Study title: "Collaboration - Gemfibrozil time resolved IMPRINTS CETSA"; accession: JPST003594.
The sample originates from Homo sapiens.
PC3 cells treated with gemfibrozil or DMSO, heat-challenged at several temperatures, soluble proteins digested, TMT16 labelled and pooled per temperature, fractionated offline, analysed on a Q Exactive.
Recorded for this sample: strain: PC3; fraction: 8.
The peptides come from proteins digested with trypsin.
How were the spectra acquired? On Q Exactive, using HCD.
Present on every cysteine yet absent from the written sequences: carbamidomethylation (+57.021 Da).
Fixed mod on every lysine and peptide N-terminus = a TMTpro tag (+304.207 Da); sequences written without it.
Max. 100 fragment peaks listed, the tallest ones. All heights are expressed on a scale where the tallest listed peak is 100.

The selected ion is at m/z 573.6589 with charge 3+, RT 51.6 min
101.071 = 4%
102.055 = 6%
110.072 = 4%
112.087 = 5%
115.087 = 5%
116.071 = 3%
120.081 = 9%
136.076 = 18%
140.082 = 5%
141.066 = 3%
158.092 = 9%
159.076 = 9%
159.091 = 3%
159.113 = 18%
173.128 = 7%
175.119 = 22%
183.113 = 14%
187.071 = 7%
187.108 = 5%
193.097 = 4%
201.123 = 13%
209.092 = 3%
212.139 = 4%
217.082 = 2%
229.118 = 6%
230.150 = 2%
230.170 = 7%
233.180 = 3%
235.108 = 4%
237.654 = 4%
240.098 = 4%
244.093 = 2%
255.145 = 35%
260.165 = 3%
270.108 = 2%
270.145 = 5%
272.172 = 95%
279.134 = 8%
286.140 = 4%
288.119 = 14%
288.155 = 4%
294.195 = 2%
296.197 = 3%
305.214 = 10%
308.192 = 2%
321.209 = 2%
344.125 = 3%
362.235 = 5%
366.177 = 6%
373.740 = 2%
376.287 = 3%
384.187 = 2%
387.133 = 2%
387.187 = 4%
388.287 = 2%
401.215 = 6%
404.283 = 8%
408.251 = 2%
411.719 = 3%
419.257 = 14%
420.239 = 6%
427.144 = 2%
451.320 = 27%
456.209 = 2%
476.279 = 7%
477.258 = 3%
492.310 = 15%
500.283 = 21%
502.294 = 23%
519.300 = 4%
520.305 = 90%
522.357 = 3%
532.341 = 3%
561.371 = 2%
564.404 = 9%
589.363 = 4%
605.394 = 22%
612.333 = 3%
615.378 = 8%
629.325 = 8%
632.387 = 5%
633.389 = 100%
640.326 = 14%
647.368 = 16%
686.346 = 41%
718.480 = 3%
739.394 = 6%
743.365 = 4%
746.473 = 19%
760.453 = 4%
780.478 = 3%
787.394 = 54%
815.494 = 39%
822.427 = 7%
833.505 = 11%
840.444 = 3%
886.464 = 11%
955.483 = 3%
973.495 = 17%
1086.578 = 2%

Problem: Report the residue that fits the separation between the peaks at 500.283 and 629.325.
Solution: Gap: 129.042 | Match: glutamate (E) | Residue mass: 129.043

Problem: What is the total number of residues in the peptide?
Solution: Length: 14 residues.

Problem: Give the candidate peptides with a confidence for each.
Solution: GGTLLSVTGEVEPR - 99%

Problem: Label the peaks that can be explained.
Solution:
mz,ion
102.055,immonium E
112.087,immonium R-NH3
141.066,internal-GT-H2O
158.092,y1-NH3
159.076,internal-GT
159.113,internal-SV-CO
173.128,internal-LS-CO
175.119,y1
183.113,internal-LS-H2O
187.071,internal-GE
187.108,internal-SV
201.123,internal-LS
229.118,internal-EV
255.145,y2-NH3
270.108,internal-TGE-H2O
270.145,internal-SVT-H2O
272.172,y2
286.140,internal-GEV
288.119,internal-TGE
288.155,internal-SVT
305.214,tag ion
362.235,b1
384.187,y3-NH3
387.187,internal-VTGE
401.215,y3
419.257,b2
492.310,a3
500.283,y4
502.294,b3-H2O
520.305,b3
605.394,a4
615.378,b4-H2O
629.325,y5
633.389,b4
686.346,y6
718.480,a5
746.473,b5
787.394,y7
815.494,b6-H2O
833.505,b6
886.464,y8
955.483,y9-H2O
973.495,y9
1086.578,y10

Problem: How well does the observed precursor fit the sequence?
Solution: The calculated m/z is 573.6584, so the error is +0.8 ppm.